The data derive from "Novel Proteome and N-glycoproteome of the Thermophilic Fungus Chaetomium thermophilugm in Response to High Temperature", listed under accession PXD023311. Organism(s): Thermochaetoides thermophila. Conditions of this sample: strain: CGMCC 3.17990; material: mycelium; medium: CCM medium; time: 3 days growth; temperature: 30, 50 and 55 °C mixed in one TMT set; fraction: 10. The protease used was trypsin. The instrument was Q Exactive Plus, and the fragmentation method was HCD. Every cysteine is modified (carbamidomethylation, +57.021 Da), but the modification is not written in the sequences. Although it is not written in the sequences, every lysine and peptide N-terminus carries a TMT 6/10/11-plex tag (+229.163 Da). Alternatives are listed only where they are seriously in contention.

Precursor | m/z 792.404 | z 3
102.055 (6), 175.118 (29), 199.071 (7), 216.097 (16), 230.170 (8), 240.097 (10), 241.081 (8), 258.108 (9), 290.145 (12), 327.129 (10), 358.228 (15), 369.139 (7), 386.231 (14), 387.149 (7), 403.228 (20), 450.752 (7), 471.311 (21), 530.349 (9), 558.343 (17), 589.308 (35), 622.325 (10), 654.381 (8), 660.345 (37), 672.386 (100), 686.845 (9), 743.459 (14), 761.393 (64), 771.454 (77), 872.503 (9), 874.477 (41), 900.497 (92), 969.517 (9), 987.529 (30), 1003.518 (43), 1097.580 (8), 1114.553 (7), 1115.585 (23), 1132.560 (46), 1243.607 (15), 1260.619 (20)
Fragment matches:
m/z 175.12: y1
m/z 290.15: y2
m/z 403.23: y3
m/z 589.31: y4
m/z 660.35: y5
m/z 761.39: y6
m/z 874.48: y7
m/z 1003.52: y8
m/z 1132.56: y9
m/z 1260.62: y10
m/z 358.23: b1
m/z 471.31: b2
m/z 558.34: b3
m/z 672.39: b4
m/z 771.45: b5
m/z 900.50: b6
m/z 987.53: b7
m/z 1115.59: b8
m/z 1114.55: y9-H2O
m/z 654.38: b4-H2O
m/z 969.52: b7-H2O
m/z 1097.58: b8-H2O
m/z 530.35: a3
m/z 743.46: a5
m/z 872.50: a6
m/z 216.10: SQ internal
m/z 240.10: QE-H2O internal
m/z 258.11: QE internal
m/z 369.14: QEE-H2O internal
m/z 387.15: QEE internal
m/z 102.06: imm. E
m/z 230.17: intact tag
Top hit: QLSNVESQQEELTAWLDR (0.99)
Modified residues: only the fixed ones
Molecular formula: C99[13C]4H164N27[15N]O36
Bond coverage: 17 of 17
From protein: Nucleoporin NSP1 (NSP1, G0SBQ3)
Residues the ladder does not order: none